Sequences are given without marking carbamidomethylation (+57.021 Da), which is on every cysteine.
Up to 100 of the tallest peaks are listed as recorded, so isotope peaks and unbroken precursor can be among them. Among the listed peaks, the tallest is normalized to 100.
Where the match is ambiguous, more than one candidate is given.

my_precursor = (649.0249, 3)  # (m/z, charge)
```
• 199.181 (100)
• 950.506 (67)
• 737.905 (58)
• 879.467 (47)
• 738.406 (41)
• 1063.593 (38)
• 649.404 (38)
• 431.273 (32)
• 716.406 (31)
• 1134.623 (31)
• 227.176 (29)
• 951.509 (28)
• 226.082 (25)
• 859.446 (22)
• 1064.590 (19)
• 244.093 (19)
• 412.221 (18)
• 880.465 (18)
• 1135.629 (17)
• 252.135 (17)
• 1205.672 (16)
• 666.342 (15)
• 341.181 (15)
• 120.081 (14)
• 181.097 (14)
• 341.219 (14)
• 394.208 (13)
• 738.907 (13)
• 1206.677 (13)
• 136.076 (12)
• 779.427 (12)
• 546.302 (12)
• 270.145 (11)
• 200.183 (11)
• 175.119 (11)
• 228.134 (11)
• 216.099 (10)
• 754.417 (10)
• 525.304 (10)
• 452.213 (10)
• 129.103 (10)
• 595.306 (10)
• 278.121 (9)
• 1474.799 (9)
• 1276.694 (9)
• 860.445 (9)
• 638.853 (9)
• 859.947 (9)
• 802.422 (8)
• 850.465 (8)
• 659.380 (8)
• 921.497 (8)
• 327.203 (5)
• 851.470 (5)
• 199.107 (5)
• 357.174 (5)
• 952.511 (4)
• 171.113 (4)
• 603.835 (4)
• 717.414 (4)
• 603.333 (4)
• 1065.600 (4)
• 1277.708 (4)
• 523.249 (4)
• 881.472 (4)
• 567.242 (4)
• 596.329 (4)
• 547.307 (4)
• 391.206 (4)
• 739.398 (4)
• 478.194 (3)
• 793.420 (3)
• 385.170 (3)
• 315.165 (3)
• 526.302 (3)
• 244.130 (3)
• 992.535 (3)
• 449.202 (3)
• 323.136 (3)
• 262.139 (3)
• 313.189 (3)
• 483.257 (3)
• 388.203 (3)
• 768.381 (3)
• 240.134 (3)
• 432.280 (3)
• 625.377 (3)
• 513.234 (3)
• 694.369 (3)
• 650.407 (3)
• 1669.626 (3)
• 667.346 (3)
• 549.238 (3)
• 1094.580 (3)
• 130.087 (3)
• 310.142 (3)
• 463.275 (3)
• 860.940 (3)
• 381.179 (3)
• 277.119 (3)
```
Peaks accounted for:
- 716.406: y7
- 879.467: y8 +Y
- 950.506: y9 +A
- 1063.593: y10 +I
- 1134.623: y11 +A
- 1205.672: y12 +A
- 603.333: y12(2+)
- 1276.694: y13 +A
- 638.853: y13(2+)
- 1474.799: y15 +PT
- 737.905: y15(2+)
- 802.422: y16(2+) +E
- 859.446: y17(2+) +N
- 227.176: b2 +II
- 341.219: b3 +N
- 739.398: b7
- 793.420: y16-H2O(2+)
- 199.181: a2
- 357.174: int INE
- 136.076: immonium Y
- 200.183: a2 iso1
- 603.835: y12(2+) iso1
- 717.414: y7 iso1
- 738.406: y15(2+) iso1
- 738.907: y15(2+) iso2
- 859.947: y17(2+) iso1
- 860.445: y17(2+) iso2
- 860.940: y17(2+) iso3
- 880.465: y8 iso1
- 881.472: y8 iso2
- 951.509: y9 iso1
- 952.511: y9 iso2
- 1064.590: y10 iso1
- 1065.600: y10 iso2
- 1135.629: y11 iso1
- 1206.677: y12 iso1
- 1277.708: y13 iso1
Top hit: IINEPTAAAIAYGLDKKVG as its M+1 isotope, likely; alternatively IIN[Deamidated]EPTAAAIAYGLDKKVG, unlikely
Deamidation and a 13C precursor both add about 1 Da.
Protein match: Heat shock cognate 71 kDa protein (HSPA8, P11142)
Species: Homo sapiens

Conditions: The sample derives from Homo sapiens. Precursors were fragmented using HCD.